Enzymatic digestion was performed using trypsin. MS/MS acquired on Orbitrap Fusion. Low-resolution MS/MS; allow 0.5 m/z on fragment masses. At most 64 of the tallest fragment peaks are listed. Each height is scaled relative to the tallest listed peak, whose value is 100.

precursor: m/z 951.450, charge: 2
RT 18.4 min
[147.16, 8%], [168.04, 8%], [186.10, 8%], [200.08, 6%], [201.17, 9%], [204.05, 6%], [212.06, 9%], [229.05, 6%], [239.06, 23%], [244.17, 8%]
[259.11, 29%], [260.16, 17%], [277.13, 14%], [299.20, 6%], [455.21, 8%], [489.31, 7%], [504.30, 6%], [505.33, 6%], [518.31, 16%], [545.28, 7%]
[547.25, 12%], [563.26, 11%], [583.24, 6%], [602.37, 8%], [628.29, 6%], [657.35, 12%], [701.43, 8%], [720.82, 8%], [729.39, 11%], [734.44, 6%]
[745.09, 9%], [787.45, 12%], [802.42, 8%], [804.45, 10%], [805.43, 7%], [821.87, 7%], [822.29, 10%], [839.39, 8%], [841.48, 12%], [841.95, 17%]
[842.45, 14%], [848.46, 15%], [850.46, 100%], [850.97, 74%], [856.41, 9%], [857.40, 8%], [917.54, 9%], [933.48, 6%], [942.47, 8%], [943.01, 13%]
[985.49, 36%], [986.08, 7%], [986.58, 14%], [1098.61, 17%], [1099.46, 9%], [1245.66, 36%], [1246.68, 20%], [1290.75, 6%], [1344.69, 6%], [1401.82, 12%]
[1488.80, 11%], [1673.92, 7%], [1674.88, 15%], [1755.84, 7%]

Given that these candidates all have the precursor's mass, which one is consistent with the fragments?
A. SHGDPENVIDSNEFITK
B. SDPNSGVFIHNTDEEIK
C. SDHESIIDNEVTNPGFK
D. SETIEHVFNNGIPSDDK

B (SDPNSGVFIHNTDEEIK). b and y ion matches: 4 for A, 19 for B, 4 for C and 3 for D.

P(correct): 0.99
Marked peaks:
- 850.46: y15²⁺
- 985.49: y8
- 1245.66: y10
- 1246.68: y10 M+1
- 1098.61: y9
- 518.31: y4
- 848.46: y7
- 787.45: b8-NH3
- 1401.82: y12
- 657.35: b7
- 841.48: y15-H2O²⁺
- 1488.80: y13
- 804.45: b8
- 1099.46: y9 M+1
- 745.09: y13²⁺
- 917.54: b9
- 186.10: b2-NH3
- 701.43: y12²⁺
- 147.16: y1
- 942.47: p-H2O²⁺
- 1755.84: b16
- 821.87: b15²⁺
- 734.44: y6
- 1344.69: y11